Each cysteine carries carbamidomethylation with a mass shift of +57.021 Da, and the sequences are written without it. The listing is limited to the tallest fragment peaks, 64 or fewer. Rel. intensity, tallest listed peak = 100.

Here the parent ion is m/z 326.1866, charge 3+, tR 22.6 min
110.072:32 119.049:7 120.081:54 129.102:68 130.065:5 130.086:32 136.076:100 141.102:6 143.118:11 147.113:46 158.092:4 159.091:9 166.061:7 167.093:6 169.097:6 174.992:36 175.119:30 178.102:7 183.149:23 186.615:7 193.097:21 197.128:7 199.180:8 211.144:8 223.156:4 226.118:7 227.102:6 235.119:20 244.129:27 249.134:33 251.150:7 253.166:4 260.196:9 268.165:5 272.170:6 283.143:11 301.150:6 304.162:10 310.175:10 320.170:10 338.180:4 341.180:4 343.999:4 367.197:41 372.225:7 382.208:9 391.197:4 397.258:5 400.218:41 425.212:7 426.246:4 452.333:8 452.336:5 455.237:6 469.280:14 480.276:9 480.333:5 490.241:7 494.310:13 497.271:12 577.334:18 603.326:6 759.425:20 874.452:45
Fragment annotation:
- 136.076: immonium Y
- 129.102: y1-H2O
- 147.113: y1
- 367.197: y3
- 400.218: b4
- 130.086: y1-NH3
- 244.129: b2
- 577.334: y5
- 469.280: a5
- 497.271: b5
- 283.143: b3-H2O
- 310.175: y2
- 480.276: y4
- 382.208: b4-H2O
- 226.118: b2-H2O
- 372.225: a4
- 227.102: b2-NH3
- 301.150: b3
- 268.165: int. PIG
Peptide call: KDGVPIGYK (prob. 99%)
Molecular formula: C45H73N11O13
Calculated monoisotopic mass: 975.5389 Da
Precursor error: -1.0 ppm
Matched intensity: 46%
Bond coverage: 7 of 8
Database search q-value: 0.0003
Precursor neutral mass: 975.538 Da
Order not shown by the fragments: K1-D2

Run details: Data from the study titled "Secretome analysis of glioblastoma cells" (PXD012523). The sample under study is from Homo sapiens. The study asks which proteins glioblastoma cells secrete under hypoxia in a PERK-dependent way. Conditioned serum-free media from LN308 cells were collected after 72 h under hypoxia or normoxia, with or without the PERK inhibitor GSK2606414, and analysed by label-free shotgun proteomics. Conditions of this sample: strain: LN308 glioblastoma cell line; material: conditioned medium (secretome); medium: serum-free DMEM; extract: ethanol-precipitated proteins, tryptic digest. Protein cleavage by trypsin. Spectrometer: Q Exactive.